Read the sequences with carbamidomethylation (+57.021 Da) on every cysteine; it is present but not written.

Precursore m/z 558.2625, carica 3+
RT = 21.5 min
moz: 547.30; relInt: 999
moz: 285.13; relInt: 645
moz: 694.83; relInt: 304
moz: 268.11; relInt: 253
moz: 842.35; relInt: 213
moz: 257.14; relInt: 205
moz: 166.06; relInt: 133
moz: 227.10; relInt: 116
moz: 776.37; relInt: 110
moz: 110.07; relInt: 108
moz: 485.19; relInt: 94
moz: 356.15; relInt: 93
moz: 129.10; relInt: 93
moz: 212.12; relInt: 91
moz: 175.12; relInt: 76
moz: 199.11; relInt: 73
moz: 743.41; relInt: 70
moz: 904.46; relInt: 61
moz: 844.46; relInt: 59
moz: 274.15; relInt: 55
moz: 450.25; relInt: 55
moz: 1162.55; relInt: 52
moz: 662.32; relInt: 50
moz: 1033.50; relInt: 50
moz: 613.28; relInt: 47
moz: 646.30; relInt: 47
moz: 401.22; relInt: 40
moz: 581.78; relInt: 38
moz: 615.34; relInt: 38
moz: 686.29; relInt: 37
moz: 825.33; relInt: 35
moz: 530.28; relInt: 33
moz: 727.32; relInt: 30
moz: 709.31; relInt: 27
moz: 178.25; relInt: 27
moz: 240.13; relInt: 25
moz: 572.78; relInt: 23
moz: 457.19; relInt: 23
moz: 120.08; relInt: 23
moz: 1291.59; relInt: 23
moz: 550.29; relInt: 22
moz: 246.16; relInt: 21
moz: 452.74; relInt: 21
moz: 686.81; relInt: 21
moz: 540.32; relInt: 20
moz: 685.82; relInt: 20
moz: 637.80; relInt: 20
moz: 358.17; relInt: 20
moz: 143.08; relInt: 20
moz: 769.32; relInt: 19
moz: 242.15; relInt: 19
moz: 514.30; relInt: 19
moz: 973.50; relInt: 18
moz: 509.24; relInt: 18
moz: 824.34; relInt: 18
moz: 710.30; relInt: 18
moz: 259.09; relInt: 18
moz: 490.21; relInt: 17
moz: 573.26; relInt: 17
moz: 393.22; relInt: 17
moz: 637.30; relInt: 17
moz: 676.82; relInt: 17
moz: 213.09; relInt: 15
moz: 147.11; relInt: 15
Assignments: 175.12 = y1, 246.16 = y2, 393.22 = y3, 450.25 = y4, 547.30 = y5, 274.15 = y5(2+), 662.32 = y6, 776.37 = y7, 904.46 = y8, 452.74 = y8(2+), 1033.50 = y9, 1162.55 = y10, 581.78 = y10(2+), 1291.59 = y11, 646.30 = y11(2+), 694.83 = y12(2+), 509.24 = y13(3+), 285.13 = b2, 769.32 = b6, 530.28 = y5-NH3, 572.78 = y10-H2O(2+), 573.26 = y10-NH3(2+), 637.30 = y11-H2O(2+), 685.82 = y12-H2O(2+), 257.14 = a2, 199.11 = internal-PE-CO, 213.09 = internal-DP, 227.10 = internal-PE, 259.09 = internal-EE, 356.15 = internal-PEE, 358.17 = internal-KND, 485.19 = internal-PEEE, 613.28 = internal-PEEEK, 727.32 = internal-PEEEKN, 110.07 = immonium H, 120.08 = immonium F, 637.80 = y11-H2O(2+) isotope
ID: FHPEEEKNDPGFAR
Probability: 99%
Alternatives: none close
Calculated monoisotopic mass: 1671.7641 Da | Explained intensity: 72% | Precursor neutral mass: 1671.766 Da | Order taken from the database: none
Probable second peptide in the scan: AAETGATLPER (2+, m/z 558.29): 143.08 = b2, 401.22 = y3, 514.30 = y4, 615.34 = y5, 743.41 = y7, 973.50 = y9

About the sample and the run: Taxonomy: Moorella thermoacetica ATCC 39073. Proteolysis was carried out with trypsin. Fragmentation by HCD; spectra measured on Orbitrap Fusion Lumos.